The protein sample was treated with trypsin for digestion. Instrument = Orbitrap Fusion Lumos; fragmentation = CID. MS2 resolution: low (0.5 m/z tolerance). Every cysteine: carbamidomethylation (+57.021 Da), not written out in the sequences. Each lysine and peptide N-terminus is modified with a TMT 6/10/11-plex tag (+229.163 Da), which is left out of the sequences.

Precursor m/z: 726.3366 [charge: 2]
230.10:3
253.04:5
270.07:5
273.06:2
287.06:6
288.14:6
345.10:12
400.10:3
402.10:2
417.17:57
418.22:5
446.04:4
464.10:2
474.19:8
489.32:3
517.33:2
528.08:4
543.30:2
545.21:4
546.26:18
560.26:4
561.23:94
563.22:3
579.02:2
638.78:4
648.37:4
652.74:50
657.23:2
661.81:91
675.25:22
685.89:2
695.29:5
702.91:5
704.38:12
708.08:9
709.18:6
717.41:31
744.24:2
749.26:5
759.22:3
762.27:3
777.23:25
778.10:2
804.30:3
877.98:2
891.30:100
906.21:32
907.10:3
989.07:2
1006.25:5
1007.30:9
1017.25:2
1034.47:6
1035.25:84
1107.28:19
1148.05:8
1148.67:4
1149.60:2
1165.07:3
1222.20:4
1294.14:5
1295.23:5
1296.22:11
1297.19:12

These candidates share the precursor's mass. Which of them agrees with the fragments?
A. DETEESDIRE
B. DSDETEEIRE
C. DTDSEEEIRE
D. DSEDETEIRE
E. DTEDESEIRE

Answer: C (DTDSEEEIRE). b and y ion matches: 9 for A, 10 for B, 16 for C, 11 for D and 11 for E.

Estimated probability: 99%
Ions assigned: 287.06 [y2-NH3], 345.10 [b1], 400.10 [y3-NH3], 417.17 [y3], 543.30 [b3-H2O], 546.26 [y4], 561.23 [b3], 648.37 [b4], 652.74 [b9^2+], 657.23 [y5-H2O], 675.25 [y5], 717.41 [p-H2O^2+], 749.26 [a5], 759.22 [b5-H2O], 777.23 [b5], 778.10 [b5 isotope], 804.30 [y6], 891.30 [y7], 906.21 [b6], 907.10 [b6 isotope], 1006.25 [y8], 1007.30 [a7], 1017.25 [b7-H2O], 1035.25 [b7], 1107.28 [y9]